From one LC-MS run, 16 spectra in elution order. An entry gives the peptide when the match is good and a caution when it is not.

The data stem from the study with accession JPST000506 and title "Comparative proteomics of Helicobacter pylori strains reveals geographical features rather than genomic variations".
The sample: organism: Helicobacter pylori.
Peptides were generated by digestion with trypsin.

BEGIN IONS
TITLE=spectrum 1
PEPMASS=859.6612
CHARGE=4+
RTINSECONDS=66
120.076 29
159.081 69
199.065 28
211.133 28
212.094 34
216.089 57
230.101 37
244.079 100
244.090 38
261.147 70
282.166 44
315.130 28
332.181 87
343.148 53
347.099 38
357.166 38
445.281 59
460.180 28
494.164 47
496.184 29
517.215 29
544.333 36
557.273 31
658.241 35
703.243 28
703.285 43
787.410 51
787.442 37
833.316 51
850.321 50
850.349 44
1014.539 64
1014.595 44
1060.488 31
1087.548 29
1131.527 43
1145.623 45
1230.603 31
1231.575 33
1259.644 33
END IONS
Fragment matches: y4 445.281 | y7 +NEV 787.442 | y9 +NL 1014.539 | y10 +M 1145.623 | y11 +N 1259.644 | b2 +(+57.02)-GE 244.090 | b4 +LC(+57.02) 517.215 | b6 +GE 703.285 | b7 +F 850.349 | b9 +PL 1060.488 | b10 +A 1131.527 | b11 +V 1230.603
Ranking: {"(+57.02)-GELC(+57.02)GEFPLAVWQTGSGTQTNMNLNEVIANK": "doubtful"}

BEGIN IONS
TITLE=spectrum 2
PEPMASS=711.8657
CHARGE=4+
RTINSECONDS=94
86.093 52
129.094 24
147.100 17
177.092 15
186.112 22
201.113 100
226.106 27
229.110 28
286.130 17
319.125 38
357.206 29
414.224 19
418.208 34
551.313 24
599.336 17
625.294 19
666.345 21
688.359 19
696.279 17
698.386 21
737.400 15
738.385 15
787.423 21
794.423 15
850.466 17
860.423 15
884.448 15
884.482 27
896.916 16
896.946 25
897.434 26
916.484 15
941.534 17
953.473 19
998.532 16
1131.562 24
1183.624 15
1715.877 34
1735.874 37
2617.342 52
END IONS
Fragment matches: y4 551.313 | y5 +D 666.345 | y7 +LA 850.466 | y10 +GLY 1183.624 | b7 884.482 | b16²⁺ 916.484
Ranking: {"(+57.02)-DILDKIELIGNENHGLYLADQYIK": "doubtful"}

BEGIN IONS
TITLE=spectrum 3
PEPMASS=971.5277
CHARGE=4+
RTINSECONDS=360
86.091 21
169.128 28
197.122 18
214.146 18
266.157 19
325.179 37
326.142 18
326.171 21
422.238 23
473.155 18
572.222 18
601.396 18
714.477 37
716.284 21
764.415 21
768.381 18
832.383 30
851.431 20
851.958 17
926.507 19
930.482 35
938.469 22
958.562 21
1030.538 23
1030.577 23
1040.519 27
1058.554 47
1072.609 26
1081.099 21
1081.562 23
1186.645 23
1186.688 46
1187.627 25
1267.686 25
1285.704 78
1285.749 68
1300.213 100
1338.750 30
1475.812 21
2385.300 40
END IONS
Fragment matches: y3 +FQK 422.238 | y11 1338.750 | y12 +H 1475.812 | y16²⁺ 930.482 | y18²⁺ +SI 1030.538 | b5 601.396 | b6 +L 714.477 | b8 +N(+0.98)E 958.562 | b9 +N 1072.609 | b10 +N 1186.645 | b11 +V 1285.704 | b11-H2O 1267.686
Ranking: {"KLIVFLN(+0.98)ENNVPVQLTSISAPEHKFEGLTQIFQK": "leaning", "KLIVFLNEN(+0.98)NVPVQLTSISAPEHKFEGLTQIFQK": "doubtful"}
Localization is not certain.

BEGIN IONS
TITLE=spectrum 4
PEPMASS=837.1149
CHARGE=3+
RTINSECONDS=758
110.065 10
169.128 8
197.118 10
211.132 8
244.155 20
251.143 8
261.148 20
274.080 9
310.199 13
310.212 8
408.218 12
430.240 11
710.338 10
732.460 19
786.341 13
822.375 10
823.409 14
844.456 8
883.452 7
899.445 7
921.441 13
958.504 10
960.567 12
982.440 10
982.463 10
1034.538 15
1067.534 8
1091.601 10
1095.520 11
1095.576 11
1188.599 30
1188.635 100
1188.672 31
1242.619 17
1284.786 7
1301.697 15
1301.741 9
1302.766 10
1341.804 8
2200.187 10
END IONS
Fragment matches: y3²⁺ +AFR 197.118 | y8 960.567 | y9 +M 1091.601 | y10 +P 1188.635 | y11 +L 1301.697 | b7 844.456 | b8 +N 958.504 | b9 +H 1095.576
Ranking: {"VPVIYE(+14.02)ENHLLPMGFIHLAFR": "doubtful", "VPVIYEE(+14.02)NHLLPMGFIHLAFR": "doubtful"}
Localization is not certain.

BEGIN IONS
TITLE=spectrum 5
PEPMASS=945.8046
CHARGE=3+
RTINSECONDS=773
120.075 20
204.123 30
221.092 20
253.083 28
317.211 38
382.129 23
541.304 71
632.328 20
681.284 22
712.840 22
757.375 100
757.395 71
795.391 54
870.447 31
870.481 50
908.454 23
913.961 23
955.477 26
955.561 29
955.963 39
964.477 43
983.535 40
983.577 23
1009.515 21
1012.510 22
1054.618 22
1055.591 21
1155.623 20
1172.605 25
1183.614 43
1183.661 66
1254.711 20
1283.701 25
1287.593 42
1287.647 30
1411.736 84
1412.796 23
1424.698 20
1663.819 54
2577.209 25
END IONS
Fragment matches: y5 632.328 | y6 +Y 795.391 | y8 +TI 1009.515 | y9 +Y 1172.605 | y10 +D 1287.593 | y11²⁺ +H 712.840 | b5 541.304 | b7 +TD 757.375 | b8 +L 870.481 | b9 +I 983.535 | b11 +AE 1183.614 | b13 +VE 1411.736 | b15 +HD 1663.819 | b16²⁺ +Y 913.961 | b17²⁺ +T 964.477 | b17-H2O²⁺ 955.477 | b17-NH3²⁺ 955.963 | b18-NH3²⁺ 1012.510 | a11 1155.623 | internal YG 221.092
Ranking: {"VRLGDTDLIAEVEHDYTIYGEE(+57.02)LK": "doubtful", "VRLGDTDLIAEVEHDYTIYGE(+57.02)ELK": "doubtful", "VRLGDTDLIAEVEHDYTIYGEELK(+57.02)": "doubtful"}
Localization is not certain.

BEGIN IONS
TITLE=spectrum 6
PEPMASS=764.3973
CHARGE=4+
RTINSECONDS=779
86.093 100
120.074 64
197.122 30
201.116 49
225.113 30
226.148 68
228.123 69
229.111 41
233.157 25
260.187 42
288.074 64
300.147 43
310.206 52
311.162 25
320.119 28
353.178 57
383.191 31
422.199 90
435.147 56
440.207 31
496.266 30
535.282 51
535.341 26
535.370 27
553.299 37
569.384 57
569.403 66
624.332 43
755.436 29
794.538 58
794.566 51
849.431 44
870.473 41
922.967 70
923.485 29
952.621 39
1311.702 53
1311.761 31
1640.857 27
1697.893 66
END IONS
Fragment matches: y5 569.403 | y7 +PK 794.538 | y9 +GT 952.621 | y12 +DED 1311.702 | y15 +DDV 1640.857 | y16²⁺ +G 849.431 | y17²⁺ +F 922.967 | b7 755.436 | b8 +D 870.473 | b3-H2O 353.178 | b4-H2O 440.207 | b5-H2O 553.299 | b6-H2O 624.332
Ranking: {"ELQSLALDINIFGDDVDEDGTPKPIVIK": "tentative"}

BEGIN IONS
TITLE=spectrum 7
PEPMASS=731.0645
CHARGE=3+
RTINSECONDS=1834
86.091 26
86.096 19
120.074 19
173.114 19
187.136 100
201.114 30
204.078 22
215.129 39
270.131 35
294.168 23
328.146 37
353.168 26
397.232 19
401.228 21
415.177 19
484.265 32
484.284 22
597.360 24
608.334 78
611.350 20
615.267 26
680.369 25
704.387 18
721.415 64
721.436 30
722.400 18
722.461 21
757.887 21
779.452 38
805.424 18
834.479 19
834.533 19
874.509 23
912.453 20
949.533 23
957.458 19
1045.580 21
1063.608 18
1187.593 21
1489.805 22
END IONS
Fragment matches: y6 608.334 | y7 +L 721.415 | y9 +N(+0.98)L 949.533 | y14 1489.805 | y20²⁺ 1045.580 | y7-NH3 704.387 | b5-H2O 484.284 | b6-H2O 597.360 | imm(L/I) 86.096
Ranking: {"TLSSLLSPTEVNN(+0.98)LLGVSAFK": "tentative", "TLSSLLSPTEVNNLLGVSAFK picked at isotope +1": "doubtful"}
The 1 Da shift has two readings: isotope or deamidation.

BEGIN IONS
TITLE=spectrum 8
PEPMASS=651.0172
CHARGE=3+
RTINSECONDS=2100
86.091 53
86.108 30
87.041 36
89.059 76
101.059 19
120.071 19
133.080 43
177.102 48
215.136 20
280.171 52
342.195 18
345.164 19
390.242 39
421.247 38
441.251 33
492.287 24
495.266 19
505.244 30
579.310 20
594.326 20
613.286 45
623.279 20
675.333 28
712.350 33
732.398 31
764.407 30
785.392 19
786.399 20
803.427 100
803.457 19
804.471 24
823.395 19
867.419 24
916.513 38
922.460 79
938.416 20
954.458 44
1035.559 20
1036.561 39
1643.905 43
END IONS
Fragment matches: y3 +SRK 390.242 | y6 +NLD 732.398 | y7 +A 803.427 | y8 +I 916.513 | y15 1643.905 | b3 +(+57.02)-HIL 421.247 | b4 +A 492.287 | b5 +S 579.310 | b8 +IDD 922.460 | b9 +L 1035.559 | y7-NH3 786.399 | a2 280.171
Ranking: {"(+57.02)-HILASIDDLIANLDSRK": "doubtful", "H(+57.02)ILASIDDLIANLDSRK": "doubtful"}
Localization is not certain.

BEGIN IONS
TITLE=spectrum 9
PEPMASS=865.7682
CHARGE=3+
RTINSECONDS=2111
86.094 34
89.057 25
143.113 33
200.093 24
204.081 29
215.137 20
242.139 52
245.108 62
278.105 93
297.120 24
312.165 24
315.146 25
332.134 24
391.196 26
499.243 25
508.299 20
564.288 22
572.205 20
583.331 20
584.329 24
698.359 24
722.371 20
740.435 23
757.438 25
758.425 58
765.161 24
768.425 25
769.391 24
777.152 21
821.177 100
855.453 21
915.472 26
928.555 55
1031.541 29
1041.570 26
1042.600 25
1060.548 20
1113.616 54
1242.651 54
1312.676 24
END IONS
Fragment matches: y6 758.425 | y10 1113.616 | y12 +AQ 1312.676 | y13²⁺ +M 722.371 | b3 +YNI 391.196 | imm(L/I) 86.094
Ranking: {"YNILAQSGSFAMAQANAVQQN(+0.98)VLR": "doubtful", "YNILAQSGSFAMAQANAVQ(+0.98)QNVLR": "doubtful", "YNILAQSGSFAMAQANAVQQ(+0.98)NVLR": "doubtful"}
Localization is not certain.

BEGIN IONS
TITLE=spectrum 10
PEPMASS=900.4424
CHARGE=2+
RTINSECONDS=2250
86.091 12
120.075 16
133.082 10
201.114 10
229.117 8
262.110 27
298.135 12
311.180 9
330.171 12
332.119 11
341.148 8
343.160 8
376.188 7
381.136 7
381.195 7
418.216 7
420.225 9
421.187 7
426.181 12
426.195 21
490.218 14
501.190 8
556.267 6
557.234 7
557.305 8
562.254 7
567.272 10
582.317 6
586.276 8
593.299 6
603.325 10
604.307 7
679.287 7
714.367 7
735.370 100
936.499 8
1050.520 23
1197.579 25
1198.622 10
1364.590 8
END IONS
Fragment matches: y4 567.272 | y6 +PA 735.370 | y9 +N(+0.98)SI 1050.520 | y10 +F 1197.579 | b2 +DI 229.117 | b3 +F 376.188 | b5 +NL 603.325 | y3-H2O 420.225 | b5-NH3 586.276
Ranking: {"DIFNLFN(+0.98)SIPAEQYK": "fairly confident"}
Calculated mass: 1798.8778 Da
Precursor error: -4.2 ppm
Cleavages seen: 6 of 14
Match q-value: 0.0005
Residues the ladder does not order: D1-I2, N4-L5, N7-I9, P10-A11, E12-K15

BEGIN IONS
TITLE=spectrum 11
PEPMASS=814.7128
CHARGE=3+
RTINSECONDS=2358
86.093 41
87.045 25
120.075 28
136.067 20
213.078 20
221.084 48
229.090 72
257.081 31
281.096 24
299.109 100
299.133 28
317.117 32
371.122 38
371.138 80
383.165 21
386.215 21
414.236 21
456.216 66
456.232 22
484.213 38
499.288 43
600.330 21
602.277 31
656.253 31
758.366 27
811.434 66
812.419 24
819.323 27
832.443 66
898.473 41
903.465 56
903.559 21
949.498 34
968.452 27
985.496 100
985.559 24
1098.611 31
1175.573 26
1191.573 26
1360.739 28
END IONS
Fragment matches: y4 499.288 | y7 +PNT 811.434 | y8 +S 898.473 | y9 +S 985.496 | y10 +L 1098.611 | y14²⁺ 812.419 | b3 +C(+57.02)LN(-17.03) 371.138 | b4 +I 484.213 | b7 +GDY 819.323 | internal SPN 299.133 | imm(L/I) 86.093
Ranking: {"C(+57.02)LN(-17.03)IGDYYTFNLSSPNTPNLR": "tentative"}

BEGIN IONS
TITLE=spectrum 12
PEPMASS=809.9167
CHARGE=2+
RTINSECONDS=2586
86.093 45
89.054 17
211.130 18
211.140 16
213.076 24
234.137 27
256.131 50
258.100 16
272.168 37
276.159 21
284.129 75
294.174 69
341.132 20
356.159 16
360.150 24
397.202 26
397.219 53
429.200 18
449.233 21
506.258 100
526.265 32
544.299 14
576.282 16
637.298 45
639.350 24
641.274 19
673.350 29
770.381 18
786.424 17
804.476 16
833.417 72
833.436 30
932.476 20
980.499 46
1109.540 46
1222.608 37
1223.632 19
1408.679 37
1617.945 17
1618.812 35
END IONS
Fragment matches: y2 +FK 294.174 | y4 +PD 506.258 | y5 +M 637.298 | y7 +PV 833.417 | y8 +F 980.499 | y9 +E 1109.540 | y10 +I 1222.608 | y11 +W 1408.679 | b2 +IP 211.140 | b3 +W 397.219 | b5 +IE 639.350 | b6 +F 786.424 | internal PWIE 526.265 | internal WIEF 576.282 | internal PWIEFP 770.381 | imm(L/I) 86.093
Ranking: {"IPWIEFPVMPDFK": "leaning"}

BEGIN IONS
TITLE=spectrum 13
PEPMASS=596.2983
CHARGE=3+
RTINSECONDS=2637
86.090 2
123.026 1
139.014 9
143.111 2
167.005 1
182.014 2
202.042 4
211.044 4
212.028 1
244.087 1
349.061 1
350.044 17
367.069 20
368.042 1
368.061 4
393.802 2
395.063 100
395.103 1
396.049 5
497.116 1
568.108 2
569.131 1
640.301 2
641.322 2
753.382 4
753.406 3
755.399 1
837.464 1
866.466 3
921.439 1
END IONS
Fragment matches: y5 640.301 | y6 +L 753.406 | y7 +I 866.466 | b9 921.439
Ranking: {"GILN(+0.98)GTSNYILSQMFK": "tentative", "GILNGTSN(+0.98)YILSQMFK": "doubtful"}
Localization is not certain.

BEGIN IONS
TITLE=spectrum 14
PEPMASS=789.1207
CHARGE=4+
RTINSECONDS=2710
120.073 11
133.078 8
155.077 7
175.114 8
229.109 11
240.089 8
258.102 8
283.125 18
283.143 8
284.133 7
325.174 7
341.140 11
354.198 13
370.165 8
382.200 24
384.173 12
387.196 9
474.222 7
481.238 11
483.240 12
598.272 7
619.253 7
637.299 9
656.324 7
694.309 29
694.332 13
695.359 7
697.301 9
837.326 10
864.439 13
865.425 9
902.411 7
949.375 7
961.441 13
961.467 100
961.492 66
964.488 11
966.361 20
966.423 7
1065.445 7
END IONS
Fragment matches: y3 +PDR 387.196 | y4 +S 474.222 | y5 +Y 637.299 | y6 +G 694.309 | y9 +PGI 961.467 | y9²⁺ 481.238 | b3 +NPE 341.140 | b7 837.326 | b8 +E 966.361 | b9 +V 1065.445 | y3-NH3 370.165 | y4-NH3²⁺ 229.109
Ranking: {"NPEN(+0.98)YFAEVEQAAFTPANVVPGIGYSPDR": "tentative", "N(+0.98)PENYFAEVEQAAFTPANVVPGIGYSPDR": "doubtful"}
Localization is not certain.

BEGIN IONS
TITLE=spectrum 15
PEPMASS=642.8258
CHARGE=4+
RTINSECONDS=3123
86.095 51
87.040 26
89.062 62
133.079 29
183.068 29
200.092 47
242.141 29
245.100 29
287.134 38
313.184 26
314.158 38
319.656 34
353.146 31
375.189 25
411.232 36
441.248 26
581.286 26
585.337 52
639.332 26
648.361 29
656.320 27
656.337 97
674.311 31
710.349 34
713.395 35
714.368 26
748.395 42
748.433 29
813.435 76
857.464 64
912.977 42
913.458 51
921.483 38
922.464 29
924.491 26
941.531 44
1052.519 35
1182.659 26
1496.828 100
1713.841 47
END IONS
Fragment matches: y5 585.337 | y6 +E 714.368 | y7 +V 813.435 | y10 +LQQ 1182.659 | y11²⁺ +L 648.361 | y13²⁺ +AE 748.395 | y16²⁺ +QSM 921.483 | b3 +AQL 313.184 | b4 +Q 441.248 | b6 +NT 656.337 | y8-NH3 924.491 | y9-NH3 1052.519 | y16-NH3²⁺ 912.977 | b7-NH3 710.349 | internal NTA 287.134 | imm(L/I) 86.095
Ranking: {"AQLQNTAQSMAELLQQVEHSITK": "tentative"}

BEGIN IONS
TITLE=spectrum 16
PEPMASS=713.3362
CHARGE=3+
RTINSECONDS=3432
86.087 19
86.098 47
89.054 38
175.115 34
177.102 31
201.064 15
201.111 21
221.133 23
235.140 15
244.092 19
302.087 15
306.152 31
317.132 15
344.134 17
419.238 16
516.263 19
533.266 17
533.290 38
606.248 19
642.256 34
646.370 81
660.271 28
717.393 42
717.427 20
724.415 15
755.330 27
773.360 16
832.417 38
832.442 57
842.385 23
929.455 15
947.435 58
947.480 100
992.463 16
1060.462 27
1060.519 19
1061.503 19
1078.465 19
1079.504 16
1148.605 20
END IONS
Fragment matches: y3 +LMR 419.238 | y4 +N 533.290 | y5 +I 646.370 | y7 +DA 832.442 | y8 +D 947.480 | b6 660.271 | b7 +L 773.360 | b10 +SMS 1078.465 | y4-NH3 516.263 | y8-H2O 929.455 | b8-H2O 842.385 | b10-H2O 1060.462 | internal NE 244.092 | imm(L/I) 86.098
Ranking: {"IN(+0.98)NESTLSMSIDDAINLMR": "tentative", "INN(+0.98)ESTLSMSIDDAINLMR": "doubtful"}
Localization is not certain.